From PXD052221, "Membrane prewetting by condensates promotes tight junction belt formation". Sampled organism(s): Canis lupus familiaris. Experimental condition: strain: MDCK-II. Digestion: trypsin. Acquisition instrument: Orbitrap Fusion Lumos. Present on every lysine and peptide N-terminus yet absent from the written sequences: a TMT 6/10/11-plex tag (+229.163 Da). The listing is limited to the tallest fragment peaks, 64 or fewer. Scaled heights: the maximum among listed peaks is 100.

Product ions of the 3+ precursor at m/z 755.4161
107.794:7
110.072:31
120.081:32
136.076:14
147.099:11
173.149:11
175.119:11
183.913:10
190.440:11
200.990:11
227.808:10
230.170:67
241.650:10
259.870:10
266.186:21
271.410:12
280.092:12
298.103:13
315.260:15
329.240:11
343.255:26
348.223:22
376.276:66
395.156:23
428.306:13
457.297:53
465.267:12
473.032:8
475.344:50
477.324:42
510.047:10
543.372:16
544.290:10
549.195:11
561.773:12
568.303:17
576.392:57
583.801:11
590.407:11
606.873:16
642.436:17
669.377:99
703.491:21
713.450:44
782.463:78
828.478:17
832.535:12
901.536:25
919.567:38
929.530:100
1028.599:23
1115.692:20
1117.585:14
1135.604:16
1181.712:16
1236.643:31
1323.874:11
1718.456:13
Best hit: LNPDLFVTGSYDHTVK
Confidence in the match: very high, 99%
Mods: only the fixed ones | Elemental formula: C98[13C]8H164N22[15N]2O30 | Calculated mass: 2263.2254 Da | Precursor error: +0.5 ppm | Intensity explained: 64% | Observed mass: 2263.226 Da
Labelled peaks: 110.072 imm. H; 120.081 imm. F; 136.076 imm. Y; 230.170 intact tag; 315.260 a1; 343.255 b1; 348.223 y4-H2O++; 376.276 y1; 457.297 b2; 475.344 y2; 568.303 y8++; 576.392 y3; 669.377 b4; 713.450 y4; 782.463 b5; 828.478 y5; 901.536 a6; 929.530 b6; 1028.599 b7; 1117.585 y8-H2O; 1135.604 y8; 1236.643 y9